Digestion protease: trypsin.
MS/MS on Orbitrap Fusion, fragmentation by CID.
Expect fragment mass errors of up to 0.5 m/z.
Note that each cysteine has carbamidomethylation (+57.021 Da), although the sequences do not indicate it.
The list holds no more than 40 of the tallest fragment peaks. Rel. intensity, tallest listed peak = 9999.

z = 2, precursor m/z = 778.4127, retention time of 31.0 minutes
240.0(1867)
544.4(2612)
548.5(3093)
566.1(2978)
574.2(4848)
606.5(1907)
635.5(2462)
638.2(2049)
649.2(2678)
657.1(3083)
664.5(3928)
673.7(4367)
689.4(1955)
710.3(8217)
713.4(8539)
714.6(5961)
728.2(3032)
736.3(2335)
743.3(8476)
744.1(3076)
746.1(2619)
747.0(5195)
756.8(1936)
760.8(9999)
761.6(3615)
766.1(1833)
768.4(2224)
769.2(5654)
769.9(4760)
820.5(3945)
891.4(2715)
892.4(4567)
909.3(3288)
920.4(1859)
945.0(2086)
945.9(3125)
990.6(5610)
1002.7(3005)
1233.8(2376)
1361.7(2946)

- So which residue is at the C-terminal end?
  Arginine (R)

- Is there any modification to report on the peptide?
  Negative.

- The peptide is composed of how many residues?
  Number of residues: 14.

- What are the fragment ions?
    544.4 y4
  673.7 y5 +E
  820.5 y6 +F
  891.4 y7 +A
  990.6 y8 +V
  1233.8 y10 +NE
  1361.7 y12 +GA
  710.3 y13++ +G
  566.1 b6
  736.3 b8 +VA
  769.2 precursor-H2O++

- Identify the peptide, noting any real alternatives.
  HGGANEVAFEIQKR 99%

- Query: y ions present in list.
  y4, y5, y6, y7, y8, y10, y12 and y13.

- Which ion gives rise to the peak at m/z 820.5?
  The ion at m/z 820.5 is y6, corresponding to the last 6 residues (FEIQKR), charge 1+.

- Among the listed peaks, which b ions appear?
  b6 and b8.

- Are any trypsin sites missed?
  The enzyme failed to cut after K13, giving a count of 1.